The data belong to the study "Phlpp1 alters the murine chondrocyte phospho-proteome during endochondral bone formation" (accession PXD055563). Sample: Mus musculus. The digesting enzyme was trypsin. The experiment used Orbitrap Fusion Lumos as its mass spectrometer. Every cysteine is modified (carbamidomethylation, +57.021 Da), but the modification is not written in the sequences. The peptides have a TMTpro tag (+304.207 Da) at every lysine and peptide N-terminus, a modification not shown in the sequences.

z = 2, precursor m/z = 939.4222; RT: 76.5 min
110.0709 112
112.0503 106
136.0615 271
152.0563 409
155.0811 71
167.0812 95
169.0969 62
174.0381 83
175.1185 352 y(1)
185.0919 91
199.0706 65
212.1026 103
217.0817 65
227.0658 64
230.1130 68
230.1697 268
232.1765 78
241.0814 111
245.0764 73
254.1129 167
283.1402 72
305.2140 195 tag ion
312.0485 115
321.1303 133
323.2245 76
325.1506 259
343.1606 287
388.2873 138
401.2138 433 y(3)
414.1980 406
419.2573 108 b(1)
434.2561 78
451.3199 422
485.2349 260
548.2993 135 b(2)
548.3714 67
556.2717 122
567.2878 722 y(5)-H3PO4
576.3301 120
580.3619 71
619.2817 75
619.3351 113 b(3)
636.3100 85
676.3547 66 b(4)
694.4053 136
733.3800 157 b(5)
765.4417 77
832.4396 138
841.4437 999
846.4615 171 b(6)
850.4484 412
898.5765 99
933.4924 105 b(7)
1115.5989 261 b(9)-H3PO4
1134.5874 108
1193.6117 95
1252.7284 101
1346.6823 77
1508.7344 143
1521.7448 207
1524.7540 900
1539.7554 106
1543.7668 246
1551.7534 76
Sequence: NEAGGLSLS[Phospho]PS[Phospho]PER
Estimated confidence: 0.99
Not ruled out: nothing close
Chemical formula: C66[13C]7H123N19[15N]2O32P2; Mass error: +0.2 ppm; Intensity explained: 24%; Source protein: Scavenger receptor class F member 2 (Scarf2, P59222); Residues: 630-643; Precursor neutral mass: 1876.830 Da; Stretches of unproven order: L8-S11, P12-E13